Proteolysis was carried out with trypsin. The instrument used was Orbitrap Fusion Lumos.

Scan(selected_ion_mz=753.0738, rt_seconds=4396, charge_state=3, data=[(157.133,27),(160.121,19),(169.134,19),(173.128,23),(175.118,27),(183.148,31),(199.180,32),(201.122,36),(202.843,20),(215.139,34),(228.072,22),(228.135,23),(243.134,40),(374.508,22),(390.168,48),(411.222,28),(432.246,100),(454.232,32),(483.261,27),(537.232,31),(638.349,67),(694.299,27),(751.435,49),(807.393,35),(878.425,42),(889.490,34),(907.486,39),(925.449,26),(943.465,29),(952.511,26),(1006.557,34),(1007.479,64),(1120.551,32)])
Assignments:
| m/z | ion |
|---|---|
| 173.128 | internal IS-28 |
| 201.122 | internal IS |
| 215.139 | internal EI-28 |
| 243.134 | internal EI |
| 432.246 | y4 |
| 454.232 | b4 |
| 638.349 | b6 |
| 694.299 | y6 |
| 751.435 | b7 |
| 807.393 | y7 |
| 878.425 | y8 |
| 907.486 | b9-18 |
| 1006.557 | b10-18 |
| 1007.479 | y9 |
| 1120.551 | y10 |
Best match: NPEILAISSVLLEALM(ox)DPSTK (confidence 90%)
Formula: C99H169N23O34S; Theoretical neutral mass: 2256.1923 Da; Mass error: +3.2 ppm; Backbone bonds with an ion: 9 of 20; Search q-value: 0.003; Observed mass: 2256.200 Da; Residues the ladder does not order: N1-I4, L5-A6, S8-L11, M16-D17, P18-K21